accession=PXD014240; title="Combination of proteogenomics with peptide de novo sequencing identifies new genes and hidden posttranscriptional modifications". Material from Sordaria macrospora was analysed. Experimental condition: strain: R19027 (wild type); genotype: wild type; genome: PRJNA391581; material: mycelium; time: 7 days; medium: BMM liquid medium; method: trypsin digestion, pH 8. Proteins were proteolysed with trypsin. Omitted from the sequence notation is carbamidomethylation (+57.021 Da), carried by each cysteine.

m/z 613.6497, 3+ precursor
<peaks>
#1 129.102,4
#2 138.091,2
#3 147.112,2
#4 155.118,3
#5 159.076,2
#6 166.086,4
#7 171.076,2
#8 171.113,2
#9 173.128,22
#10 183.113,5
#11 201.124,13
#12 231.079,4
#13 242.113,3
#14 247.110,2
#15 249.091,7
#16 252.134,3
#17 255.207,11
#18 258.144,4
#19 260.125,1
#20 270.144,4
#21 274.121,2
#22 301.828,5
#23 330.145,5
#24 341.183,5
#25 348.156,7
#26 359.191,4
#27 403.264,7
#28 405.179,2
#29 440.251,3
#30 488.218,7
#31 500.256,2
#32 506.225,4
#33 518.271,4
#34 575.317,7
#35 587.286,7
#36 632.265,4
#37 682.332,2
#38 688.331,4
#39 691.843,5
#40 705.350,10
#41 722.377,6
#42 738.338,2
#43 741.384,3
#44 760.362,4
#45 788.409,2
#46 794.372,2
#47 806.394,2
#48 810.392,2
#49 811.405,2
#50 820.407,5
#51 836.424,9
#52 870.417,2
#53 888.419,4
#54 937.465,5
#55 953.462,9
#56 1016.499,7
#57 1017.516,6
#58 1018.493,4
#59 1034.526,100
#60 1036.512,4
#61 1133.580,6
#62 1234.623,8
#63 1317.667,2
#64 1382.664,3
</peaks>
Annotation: {"147.11": "y1", "138.09": "y2²⁺", "403.26": "y3", "575.32": "y5", "722.38": "y6", "836.42": "y7", "937.47": "y8", "1034.53": "y9", "1133.58": "y10", "1234.62": "y11", "201.12": "b2", "359.19": "b4", "129.10": "y1-H2O", "258.14": "y2-NH3", "705.35": "y6-NH3", "1016.50": "y9-H2O", "1017.52": "y9-NH3", "1317.67": "y12-CH4SO", "682.33": "y12-H2O²⁺", "811.41": "y15-NH3²⁺", "183.11": "b2-H2O", "270.14": "b3-H2O", "341.18": "b4-H2O", "440.25": "b5-H2O", "587.29": "b6-H2O", "688.33": "b7-H2O", "173.13": "a2", "159.08": "int. SA", "171.11": "int. AV", "231.08": "int. M[Oxidation]T-H2O", "242.11": "int. TSA-H2O", "247.11": "int. VM[Oxidation]", "249.09": "int. M[Oxidation]T", "260.13": "int. TSA", "330.15": "int. VM[Oxidation]T-H2O", "348.16": "int. VM[Oxidation]T", "405.18": "int. SAVM[Oxidation]", "632.27": "int. PTNFGD"}
Assignment: VTSAVM[Oxidation]TVPTNFGDKQK
Assignment confidence: very strong
Close rivals: nothing close
Modifications: oxidation on M6
Elemental formula: C79H131N21O27S
Bond coverage: 12 of 16
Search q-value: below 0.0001
Protein match: Ribosome-associated complex subunit SSZ1 (SMACR_01370, A0A8S8ZW18)
Protein's organism: Sordaria macrospora
Neutral mass: 1837.927 Da